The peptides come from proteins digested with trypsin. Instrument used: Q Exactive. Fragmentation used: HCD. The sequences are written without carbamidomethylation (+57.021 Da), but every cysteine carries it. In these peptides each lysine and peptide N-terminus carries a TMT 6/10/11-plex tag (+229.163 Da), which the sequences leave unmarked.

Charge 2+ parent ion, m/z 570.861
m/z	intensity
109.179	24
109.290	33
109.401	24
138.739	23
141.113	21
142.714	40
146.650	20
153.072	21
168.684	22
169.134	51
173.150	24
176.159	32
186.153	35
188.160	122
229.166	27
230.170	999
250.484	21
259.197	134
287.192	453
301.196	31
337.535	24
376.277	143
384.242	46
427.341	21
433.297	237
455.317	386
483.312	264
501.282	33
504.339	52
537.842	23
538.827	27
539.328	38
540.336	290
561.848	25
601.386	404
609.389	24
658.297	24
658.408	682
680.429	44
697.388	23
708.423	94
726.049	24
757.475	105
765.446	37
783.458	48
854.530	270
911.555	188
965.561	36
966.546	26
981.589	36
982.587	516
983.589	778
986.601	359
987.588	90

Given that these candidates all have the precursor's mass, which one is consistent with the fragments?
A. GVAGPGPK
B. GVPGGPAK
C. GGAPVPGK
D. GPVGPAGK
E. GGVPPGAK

D. Match counts for b and y ions: 4 for A, 9 for B, 6 for C, 14 for D and 8 for E.

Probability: 99%
What each peak is: tag ion (230.170); a1 (259.197); b1 (287.192); y4²⁺ (301.196); y1 (376.277); b2 (384.242); y2 (433.297); a3 (455.317); b3 (483.312); y3 (504.339); b4 (540.336); y4 (601.386); y5 (658.408); a6 (680.429); b6 (708.423); y6 (757.475); b7 (765.446); y7 (854.530)